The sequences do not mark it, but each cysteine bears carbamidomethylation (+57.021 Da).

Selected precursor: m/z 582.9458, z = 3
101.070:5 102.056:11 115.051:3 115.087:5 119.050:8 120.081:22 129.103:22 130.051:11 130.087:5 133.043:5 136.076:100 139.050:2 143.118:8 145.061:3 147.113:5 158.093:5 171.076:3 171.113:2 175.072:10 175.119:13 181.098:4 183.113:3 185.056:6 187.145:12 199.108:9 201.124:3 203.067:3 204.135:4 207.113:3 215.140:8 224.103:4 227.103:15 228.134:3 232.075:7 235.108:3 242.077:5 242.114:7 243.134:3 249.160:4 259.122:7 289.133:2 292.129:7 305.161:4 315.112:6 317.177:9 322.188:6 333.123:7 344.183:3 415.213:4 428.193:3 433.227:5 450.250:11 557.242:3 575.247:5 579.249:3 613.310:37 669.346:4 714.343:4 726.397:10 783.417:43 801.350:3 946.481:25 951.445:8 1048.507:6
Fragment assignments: 136.076 immonium Y, 783.417 y6, 613.310 y4, 946.481 y7, 120.081 immonium F, 227.103 internal-EP, 175.119 y1, 187.145 internal-TL-CO, 450.250 y3, 102.056 immonium E, 726.397 y5, 199.108 internal-EP-CO, 143.118 internal-GL-CO, 215.140 internal-TL, 333.123 b3, 292.129 internal-YQ, 232.075 b2, 322.188 y2, 315.112 b3-H2O, 575.247 b5, 158.093 y1-NH3, 101.070 immonium Q, 133.043 immonium C(cam), 305.161 y2-NH3, 557.242 b5-H2O, 801.350 b7, 344.183 internal-TLE, 428.193 b4-H2O, 243.134 internal-LE, 171.113 internal-GL
Match: ACTLEPEYGLYQFR
Certainty: 0.99
Share of listed intensity explained: 69%
Source protein: Cytochrome c-type biogenesis protein H TPR domain-containing protein (HMPREF9195_01788, A0AA87NQN6)
Residues: 530-543
Neutral mass: 1745.816 Da

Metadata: Peptides were produced with trypsin as the protease. Spectra from Q Exactive.